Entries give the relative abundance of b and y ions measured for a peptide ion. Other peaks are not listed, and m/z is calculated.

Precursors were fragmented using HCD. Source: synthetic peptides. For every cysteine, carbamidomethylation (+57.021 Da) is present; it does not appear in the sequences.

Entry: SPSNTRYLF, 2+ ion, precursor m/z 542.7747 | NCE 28
* m/z: 900.457; rel_int: 100; id: y7
* m/z: 499.259; rel_int: 68; id: y8(2+)
* m/z: 813.425; rel_int: 36; id: y6
* m/z: 185.092; rel_int: 35; id: b2
* m/z: 166.086; rel_int: 31; id: y1
* m/z: 699.382; rel_int: 24; id: y5
* m/z: 806.379; rel_int: 23; id: b7
* m/z: 403.693; rel_int: 20; id: b7(2+)
* m/z: 460.235; rel_int: 18; id: b8(2+)
* m/z: 919.463; rel_int: 18; id: b8
* m/z: 643.316; rel_int: 10; id: b6
* m/z: 598.335; rel_int: 9; id: y4
* m/z: 272.124; rel_int: 8; id: b3
* m/z: 279.170; rel_int: 8; id: y2
* m/z: 997.510; rel_int: 6; id: y8
* m/z: 322.162; rel_int: 3; id: b6(2+)

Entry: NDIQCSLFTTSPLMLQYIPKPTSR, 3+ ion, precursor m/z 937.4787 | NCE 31
* m/z: 685.399; rel_int: 100; id: y6
* m/z: 230.077; rel_int: 51; id: b2
* m/z: 343.161; rel_int: 40; id: b3
* m/z: 460.251; rel_int: 36; id: y4
* m/z: 961.547; rel_int: 27; id: y8
* m/z: 1089.605; rel_int: 24; id: y9
* m/z: 772.437; rel_int: 22; id: y13(2+)
* m/z: 798.483; rel_int: 22; id: y7
* m/z: 1543.866; rel_int: 22; id: y13
* m/z: 1202.689; rel_int: 21; id: y10
* m/z: 1090.593; rel_int: 17; id: y19(2+)
* m/z: 471.220; rel_int: 12; id: b4
* m/z: 990.535; rel_int: 10; id: y17(2+)
* m/z: 1333.730; rel_int: 10; id: y11
* m/z: 917.001; rel_int: 9; id: y16(2+)
* m/z: 866.477; rel_int: 8; id: y15(2+)
* m/z: 1630.899; rel_int: 8; id: y14
* m/z: 1832.994; rel_int: 7; id: y16
* m/z: 175.119; rel_int: 6; id: y1
* m/z: 815.953; rel_int: 6; id: y14(2+)
* m/z: 667.368; rel_int: 5; id: y11(2+)
* m/z: 1170.608; rel_int: 5; id: y20(2+)
* m/z: 1731.946; rel_int: 5; id: y15
* m/z: 1446.814; rel_int: 4; id: y12
* m/z: 588.346; rel_int: 3; id: y5
* m/z: 631.250; rel_int: 3; id: b5
* m/z: 1047.077; rel_int: 3; id: y18(2+)
* m/z: 1234.637; rel_int: 3; id: y21(2+)
* m/z: 262.151; rel_int: 2; id: y2
* m/z: 343.203; rel_int: 2; id: y6(2+)
* m/z: 601.848; rel_int: 2; id: y10(2+)
* m/z: 718.282; rel_int: 2; id: b6
* m/z: 363.199; rel_int: 1; id: y3

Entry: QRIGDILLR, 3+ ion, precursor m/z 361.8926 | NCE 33
* m/z: 401.287; rel_int: 100; id: y3
* m/z: 288.203; rel_int: 98; id: y2
* m/z: 175.119; rel_int: 83; id: y1
* m/z: 570.299; rel_int: 79; id: b5
* m/z: 514.371; rel_int: 14; id: y4
* m/z: 285.167; rel_int: 9; id: b2
* m/z: 683.383; rel_int: 7; id: b6
* m/z: 686.420; rel_int: 6; id: y6
* m/z: 455.272; rel_int: 4; id: b4
* m/z: 629.398; rel_int: 4; id: y5
* m/z: 478.306; rel_int: 3; id: y8(2+)
* m/z: 799.504; rel_int: 3; id: y7
* m/z: 201.147; rel_int: 2; id: y3(2+)
* m/z: 398.251; rel_int: 2; id: b3
* m/z: 285.653; rel_int: 1; id: b5(2+)

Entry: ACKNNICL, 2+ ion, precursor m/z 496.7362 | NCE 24
* m/z: 292.133; rel_int: 100; id: y2
* m/z: 701.340; rel_int: 71; id: b6
* m/z: 761.397; rel_int: 36; id: y6
* m/z: 431.189; rel_int: 29; id: b7(2+)
* m/z: 232.075; rel_int: 14; id: b2
* m/z: 588.256; rel_int: 13; id: b5
* m/z: 351.174; rel_int: 12; id: b6(2+)
* m/z: 861.371; rel_int: 12; id: b7
* m/z: 132.102; rel_int: 9; id: y1
* m/z: 461.218; rel_int: 6; id: y7(2+)
* m/z: 921.428; rel_int: 6; id: y7
* m/z: 405.217; rel_int: 4; id: y3
* m/z: 474.213; rel_int: 3; id: b4

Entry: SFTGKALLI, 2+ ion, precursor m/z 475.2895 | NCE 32
* m/z: 132.102; rel_int: 100; id: y1
* m/z: 715.471; rel_int: 95; id: y7
* m/z: 235.108; rel_int: 72; id: b2
* m/z: 705.393; rel_int: 70; id: b7
* m/z: 245.186; rel_int: 41; id: y2
* m/z: 592.309; rel_int: 33; id: b6
* m/z: 614.424; rel_int: 33; id: y6
* m/z: 818.477; rel_int: 23; id: b8
* m/z: 557.402; rel_int: 13; id: y5
* m/z: 336.155; rel_int: 12; id: b3
* m/z: 521.272; rel_int: 12; id: b5
* m/z: 393.177; rel_int: 3; id: b4

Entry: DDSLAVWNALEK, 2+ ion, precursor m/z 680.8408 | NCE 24
* m/z: 760.399; rel_int: 100; id: y6
* m/z: 930.504; rel_int: 94; id: y8
* m/z: 859.467; rel_int: 77; id: y7
* m/z: 502.214; rel_int: 44; id: b5
* m/z: 318.093; rel_int: 33; id: b3
* m/z: 574.320; rel_int: 24; id: y5
* m/z: 601.283; rel_int: 23; id: b6
* m/z: 431.177; rel_int: 21; id: b4
* m/z: 231.061; rel_int: 12; id: b2
* m/z: 1043.588; rel_int: 11; id: y9
* m/z: 147.113; rel_int: 7; id: y1
* m/z: 276.155; rel_int: 7; id: y2
* m/z: 460.277; rel_int: 6; id: y4
* m/z: 1130.620; rel_int: 6; id: y10
* m/z: 389.239; rel_int: 5; id: y3
* m/z: 565.814; rel_int: 4; id: y10(2+)
* m/z: 787.362; rel_int: 4; id: b7
* m/z: 522.298; rel_int: 3; id: y9(2+)
* m/z: 972.442; rel_int: 3; id: b9
* m/z: 465.756; rel_int: 2; id: y8(2+)
* m/z: 1085.526; rel_int: 2; id: b10
* m/z: 430.237; rel_int: 1; id: y7(2+)
* m/z: 1214.569; rel_int: 1; id: b11

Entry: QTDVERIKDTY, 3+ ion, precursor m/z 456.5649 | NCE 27
* m/z: 569.791; rel_int: 100; id: y9(2+)
* m/z: 462.743; rel_int: 70; id: y7(2+)
* m/z: 512.277; rel_int: 45; id: y8(2+)
* m/z: 182.081; rel_int: 40; id: y1
* m/z: 620.314; rel_int: 29; id: y10(2+)
* m/z: 593.807; rel_int: 13; id: b10(2+)
* m/z: 283.129; rel_int: 12; id: y2
* m/z: 398.222; rel_int: 10; id: y6(2+)
* m/z: 526.251; rel_int: 6; id: y4
* m/z: 230.114; rel_int: 4; id: b2
* m/z: 543.283; rel_int: 3; id: b9(2+)
* m/z: 398.156; rel_int: 2; id: y3
* m/z: 639.335; rel_int: 2; id: y5

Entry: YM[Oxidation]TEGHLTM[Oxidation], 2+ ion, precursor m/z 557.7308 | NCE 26
* m/z: 804.356; rel_int: 100; id: y7
* m/z: 166.053; rel_int: 83; id: y1
* m/z: 267.101; rel_int: 28; id: y2
* m/z: 311.106; rel_int: 28; id: b2
* m/z: 949.408; rel_int: 18; id: b8
* m/z: 574.265; rel_int: 14; id: y5
* m/z: 703.308; rel_int: 14; id: y6
* m/z: 476.199; rel_int: 13; id: y8(2+)
* m/z: 848.361; rel_int: 11; id: b7
* m/z: 951.391; rel_int: 11; id: y8
* m/z: 380.185; rel_int: 9; id: y3
* m/z: 475.208; rel_int: 7; id: b8(2+)
* m/z: 735.277; rel_int: 6; id: b6

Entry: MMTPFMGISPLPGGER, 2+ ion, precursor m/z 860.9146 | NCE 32
* m/z: 812.426; rel_int: 100; id: y8
* m/z: 982.532; rel_int: 95; id: y10
* m/z: 725.394; rel_int: 66; id: y7
* m/z: 1357.693; rel_int: 55; id: y13
* m/z: 1113.572; rel_int: 52; id: y11
* m/z: 515.257; rel_int: 45; id: y5
* m/z: 263.088; rel_int: 28; id: b2
* m/z: 925.510; rel_int: 21; id: y9
* m/z: 1260.641; rel_int: 19; id: y12
* m/z: 679.350; rel_int: 17; id: y13(2+)
* m/z: 364.136; rel_int: 15; id: b3
* m/z: 175.119; rel_int: 8; id: y1
* m/z: 729.874; rel_int: 8; id: y14(2+)
* m/z: 1458.741; rel_int: 7; id: y14
* m/z: 418.204; rel_int: 5; id: y4
* m/z: 608.257; rel_int: 4; id: b5
* m/z: 628.341; rel_int: 3; id: y6
* m/z: 795.394; rel_int: 3; id: y15(2+)
* m/z: 557.290; rel_int: 2; id: y11(2+)
* m/z: 739.298; rel_int: 1; id: b6
* m/z: 796.319; rel_int: 1; id: b7
* m/z: 1589.781; rel_int: 1; id: y15

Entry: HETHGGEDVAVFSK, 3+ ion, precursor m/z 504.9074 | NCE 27
* m/z: 517.220; rel_int: 100; id: b10(2+)
* m/z: 432.168; rel_int: 93; id: b8(2+)
* m/z: 481.702; rel_int: 49; id: b9(2+)
* m/z: 551.319; rel_int: 45; id: y5
* m/z: 374.654; rel_int: 35; id: b7(2+)
* m/z: 566.755; rel_int: 33; id: b11(2+)
* m/z: 234.145; rel_int: 32; id: y2
* m/z: 253.111; rel_int: 32; id: b4(2+)
* m/z: 381.213; rel_int: 29; id: y3
* m/z: 147.113; rel_int: 26; id: y1
* m/z: 281.622; rel_int: 23; id: b5(2+)
* m/z: 765.414; rel_int: 19; id: y7
* m/z: 310.133; rel_int: 18; id: b6(2+)
* m/z: 650.387; rel_int: 17; id: y6
* m/z: 480.282; rel_int: 15; id: y4
* m/z: 1008.500; rel_int: 14; id: y10
* m/z: 1033.433; rel_int: 14; id: b10
* m/z: 688.328; rel_int: 12; id: y13(2+)
* m/z: 267.109; rel_int: 8; id: b2
* m/z: 623.807; rel_int: 8; id: y12(2+)
* m/z: 951.478; rel_int: 8; id: y9
* m/z: 1132.502; rel_int: 8; id: b11
* m/z: 573.283; rel_int: 6; id: y11(2+)
* m/z: 640.289; rel_int: 6; id: b12(2+)
* m/z: 683.805; rel_int: 6; id: b13(2+)
* m/z: 894.457; rel_int: 6; id: y8
* m/z: 368.156; rel_int: 4; id: b3
* m/z: 748.301; rel_int: 3; id: b7
* m/z: 962.396; rel_int: 3; id: b9
* m/z: 562.237; rel_int: 2; id: b5
* m/z: 619.258; rel_int: 2; id: b6

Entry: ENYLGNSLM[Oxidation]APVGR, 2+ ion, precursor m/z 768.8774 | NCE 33
* m/z: 244.093; rel_int: 100; id: b2
* m/z: 1017.515; rel_int: 92; id: y10
* m/z: 428.262; rel_int: 63; id: y4
* m/z: 407.156; rel_int: 52; id: b3
* m/z: 499.299; rel_int: 42; id: y5
* m/z: 646.334; rel_int: 28; id: y6
* m/z: 1130.599; rel_int: 28; id: y11
* m/z: 846.450; rel_int: 26; id: y8
* m/z: 232.140; rel_int: 22; id: y2
* m/z: 759.418; rel_int: 21; id: y7
* m/z: 960.493; rel_int: 20; id: y9
* m/z: 175.119; rel_int: 7; id: y1
* m/z: 647.335; rel_int: 6; id: y12(2+)
* m/z: 1293.662; rel_int: 6; id: y12
* m/z: 331.209; rel_int: 3; id: y3
* m/z: 520.240; rel_int: 3; id: b4
* m/z: 565.803; rel_int: 2; id: y11(2+)
* m/z: 778.337; rel_int: 2; id: b7
* m/z: 577.262; rel_int: 1; id: b5